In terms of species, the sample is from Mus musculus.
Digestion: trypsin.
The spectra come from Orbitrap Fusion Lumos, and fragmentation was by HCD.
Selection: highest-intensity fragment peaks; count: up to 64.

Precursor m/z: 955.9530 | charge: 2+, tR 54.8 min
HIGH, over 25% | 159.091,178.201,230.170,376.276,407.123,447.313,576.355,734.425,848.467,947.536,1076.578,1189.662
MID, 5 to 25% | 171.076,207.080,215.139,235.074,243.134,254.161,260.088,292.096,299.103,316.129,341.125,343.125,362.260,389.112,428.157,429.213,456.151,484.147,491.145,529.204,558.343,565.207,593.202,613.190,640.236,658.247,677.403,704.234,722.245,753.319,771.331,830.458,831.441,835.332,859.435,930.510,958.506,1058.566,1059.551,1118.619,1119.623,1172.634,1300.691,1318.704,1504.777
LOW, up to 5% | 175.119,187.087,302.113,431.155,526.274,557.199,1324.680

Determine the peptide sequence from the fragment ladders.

Precursor record: m/z 955.9530 | charge 2+ | neutral mass 1909.891 Da.

y fragments, read from the C-terminus, starting with one water and one proton (19.018):
y1 376.276: +357.258 = K(+229.16)
y2 447.313: +71.037 = A
y3 576.355: +129.042 = E
y4 677.403: +101.048 = T
y5 734.425: +57.022 = G
y6 848.467: +114.042 = N
y7 947.536: +99.069 = V
y8 1076.578: +129.042 = E
y9 1189.662: +113.084 = L/I
y10 1318.704: +129.042 = E
y11 1504.777: +186.073 = W
Subtract the last y ion from the whole peptide (MH+): 406.12 = a gap, left open

b ions, from the N-terminus, starting at a proton (1.007):
b2 235.074: +234.067 = a gap, perhaps M(+15.99) + S
b3 292.096: +57.022 = G
b4 407.123: +115.027 = D
b5 593.202: +186.079 = W
b6 722.245: +129.043 = E
b7 835.332: +113.087 = L/I

So far the sequence reads [234.067]GDWELEVNGTEAK(+229.16), with masses in place of the unread parts. Each L may be isoleucine.

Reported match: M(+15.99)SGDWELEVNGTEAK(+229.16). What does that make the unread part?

Gap 234.067 -> M(+15.99)S (234.067)
Whole peptide: calculated 1909.893 Da, measured 1909.891.

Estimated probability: 99%
Explained peaks: 159.091 = W immonium | 171.076 = b2-CH4SO | 207.080 = a2 | 215.139 = int. EL-CO | 230.170 = cleaved tag | 235.074 = b2 | 243.134 = int. EL | 260.088 = int. SGD | 292.096 = b3 | 302.113 = int. DW | 316.129 = int. WE | 343.125 = b4-CH4SO | 376.276 = y1 | 389.112 = b4-H2O | 407.123 = b4 | 429.213 = int. WEL | 431.155 = int. DWE | 447.313 = y2 | 529.204 = b5-CH4SO | 558.343 = y3-H2O | 565.207 = a5 | 576.355 = y3 | 593.202 = b5 | 658.247 = b6-CH4SO | 677.403 = y4 | 704.234 = b6-H2O | 722.245 = b6 | 734.425 = y5 | 771.331 = b7-CH4SO | 830.458 = y6-H2O | 831.441 = y6-NH3 | 835.332 = b7 | 848.467 = y6 | 930.510 = y7-NH3 | 947.536 = y7 | 1058.566 = y8-H2O | 1059.551 = y8-NH3 | 1076.578 = y8 | 1172.634 = y9-NH3 | 1189.662 = y9 | 1300.691 = y10-H2O | 1318.704 = y10 | 1504.777 = y11